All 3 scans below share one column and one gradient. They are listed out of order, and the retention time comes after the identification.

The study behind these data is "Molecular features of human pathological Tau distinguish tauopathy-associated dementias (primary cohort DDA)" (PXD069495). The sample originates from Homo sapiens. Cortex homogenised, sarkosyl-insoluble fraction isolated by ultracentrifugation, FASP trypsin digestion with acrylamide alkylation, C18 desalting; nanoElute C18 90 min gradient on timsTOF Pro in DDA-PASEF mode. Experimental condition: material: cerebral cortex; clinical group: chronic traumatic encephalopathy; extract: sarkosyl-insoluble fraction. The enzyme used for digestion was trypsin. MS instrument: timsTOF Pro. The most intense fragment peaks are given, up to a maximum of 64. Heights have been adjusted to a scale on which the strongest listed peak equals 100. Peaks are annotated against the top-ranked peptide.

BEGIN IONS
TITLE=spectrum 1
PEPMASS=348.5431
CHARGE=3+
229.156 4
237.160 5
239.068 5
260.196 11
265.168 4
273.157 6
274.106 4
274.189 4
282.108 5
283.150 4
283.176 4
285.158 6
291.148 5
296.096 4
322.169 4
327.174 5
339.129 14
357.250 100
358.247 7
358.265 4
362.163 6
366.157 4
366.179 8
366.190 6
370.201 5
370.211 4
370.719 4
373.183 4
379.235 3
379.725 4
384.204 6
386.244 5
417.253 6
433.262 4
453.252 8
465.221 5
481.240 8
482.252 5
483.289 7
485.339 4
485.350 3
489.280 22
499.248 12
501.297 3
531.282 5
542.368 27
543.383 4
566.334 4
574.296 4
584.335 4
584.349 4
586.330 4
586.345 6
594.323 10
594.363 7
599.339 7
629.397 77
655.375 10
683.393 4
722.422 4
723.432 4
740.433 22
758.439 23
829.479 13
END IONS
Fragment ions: y2 +LK (260.20), y3 +P (357.25), y4 +K (485.35), y5 +G (542.37), y6 +S (629.40), y7 +E (758.44), y7(2+) (379.73), y8 +A (829.48), y7-H2O (740.43), y7-H2O(2+) (370.72), b8-NH3(2+) (384.20), internal-SGK (273.16), internal-ESG (274.11), internal-GKP (283.18), internal-SGKP (370.21)
Putative IDs:
#1 ITAESGKPLK | confident, 99%
Elution time: 3.8 minutes

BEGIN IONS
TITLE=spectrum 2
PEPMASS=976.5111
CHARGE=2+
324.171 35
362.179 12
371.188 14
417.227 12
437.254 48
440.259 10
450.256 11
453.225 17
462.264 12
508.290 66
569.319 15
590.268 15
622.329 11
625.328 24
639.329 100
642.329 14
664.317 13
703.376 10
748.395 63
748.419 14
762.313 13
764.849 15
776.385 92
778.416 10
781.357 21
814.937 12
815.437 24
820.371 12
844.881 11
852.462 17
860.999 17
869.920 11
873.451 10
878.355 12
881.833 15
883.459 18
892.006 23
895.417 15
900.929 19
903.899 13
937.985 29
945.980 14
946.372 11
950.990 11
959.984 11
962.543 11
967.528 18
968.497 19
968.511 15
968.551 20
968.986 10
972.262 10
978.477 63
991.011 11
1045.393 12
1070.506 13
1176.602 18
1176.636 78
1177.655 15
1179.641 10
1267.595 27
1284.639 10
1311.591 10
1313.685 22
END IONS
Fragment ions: y4 (462.26), y5 +Y (625.33), y7 +NI (852.46), y10 +PQV (1176.64), y11 +H (1313.69), y14(2+) +IAM (814.94), y15(2+) +H (883.46), b3 +SVH (324.17), b4 +I (437.25), b5 +A (508.29), b6 +M (639.33), b7 +H (776.39), b8 +P (873.45), a7 (748.40), internal-HIAM (453.23), y14(2+)+i (815.44)
Putative IDs:
#1 SVHIAMHPQVNIYSVTR | confident, 99%
Elution time: 51.3 minutes

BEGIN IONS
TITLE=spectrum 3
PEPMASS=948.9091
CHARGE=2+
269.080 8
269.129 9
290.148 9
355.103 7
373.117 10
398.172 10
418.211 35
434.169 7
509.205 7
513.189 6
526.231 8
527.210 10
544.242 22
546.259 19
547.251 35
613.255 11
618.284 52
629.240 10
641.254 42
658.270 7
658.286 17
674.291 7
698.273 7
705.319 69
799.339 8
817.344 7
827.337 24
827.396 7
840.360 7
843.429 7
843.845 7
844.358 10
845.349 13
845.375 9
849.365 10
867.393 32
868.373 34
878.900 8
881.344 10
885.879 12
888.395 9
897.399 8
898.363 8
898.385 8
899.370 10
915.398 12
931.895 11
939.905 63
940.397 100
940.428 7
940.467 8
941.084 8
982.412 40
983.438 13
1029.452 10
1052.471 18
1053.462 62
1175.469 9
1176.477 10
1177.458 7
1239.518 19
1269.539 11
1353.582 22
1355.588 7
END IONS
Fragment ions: y2 +N[Deamidated]R (290.15), y3 +Q (418.21), y4 +E (547.25), y5 +A (618.28), y6 +S (705.32), y7 +Y (868.37), y8 +N (982.41), y9 +A (1053.46), y10 +W (1239.52), y11 +N (1353.58), y14(2+) +SEQ (849.37), b5 (544.24), b6 +N (658.29), b7 +W (844.36), b8 +A (915.40), b9 +N (1029.45), y14-H2O(2+) (840.36), b3-H2O (269.13), b4-H2O (398.17), b5-H2O (526.23), b5-NH3 (527.21), b6-NH3 (641.25), b7-NH3 (827.34), b8-H2O (897.40), b8-NH3 (898.36), b10-NH3 (1175.47), parent-H2O(2+) (939.91), parent-NH3(2+) (940.40), b8-NH3+i (899.37), b10-NH3+i (1176.48)
Putative IDs:
#1 QASEQNWANYSAEQN[Deamidated]R | fairly confident, 90%
#2 QASEQNWANYSAEQ[Deamidated]NR | doubtful, 5%
Elution time: 35.4 minutes